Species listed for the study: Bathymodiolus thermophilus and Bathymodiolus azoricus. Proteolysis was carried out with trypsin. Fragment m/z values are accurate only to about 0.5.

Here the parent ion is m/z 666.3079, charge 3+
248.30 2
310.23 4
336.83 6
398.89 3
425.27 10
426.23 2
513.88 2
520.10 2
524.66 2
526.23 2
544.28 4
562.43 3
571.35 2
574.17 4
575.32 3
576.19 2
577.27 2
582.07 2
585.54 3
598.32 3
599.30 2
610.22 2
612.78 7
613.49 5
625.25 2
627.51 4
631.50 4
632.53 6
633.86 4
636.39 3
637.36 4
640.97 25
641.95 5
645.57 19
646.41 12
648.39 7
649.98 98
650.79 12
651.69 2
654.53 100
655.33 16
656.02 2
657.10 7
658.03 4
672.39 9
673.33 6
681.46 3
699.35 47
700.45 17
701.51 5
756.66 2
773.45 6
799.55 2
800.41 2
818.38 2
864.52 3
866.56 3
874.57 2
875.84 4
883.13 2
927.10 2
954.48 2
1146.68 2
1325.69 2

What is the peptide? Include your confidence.
NREPTTPPDDTTPPDDTK [high]

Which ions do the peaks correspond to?
248.30 = y2 +TK, 672.39 = y6, 336.83 = y6(2+), 773.45 = y7 +T, 874.57 = y8 +T, 649.98 = y12(2+), 799.55 = y15(2+) +PTT, 598.32 = b5, 699.35 = b6 +T, 398.89 = b7(2+) +P, 562.43 = b10(2+) +PDD, 612.78 = b11(2+) +T, 1325.69 = b12 +T, 640.97 = y12-H2O(2+), 681.46 = b6-H2O, 654.53 = b12-H2O(2+)

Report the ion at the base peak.
m/z 654.53: b12-H2O(2+), the first 12 residues (NREPTTPPDDTT), charge 2+ after loss of water.

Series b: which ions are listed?
b5, b6, b7, b10, b11 and b12.

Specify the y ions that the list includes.
y2, y6, y7, y8, y12 and y15.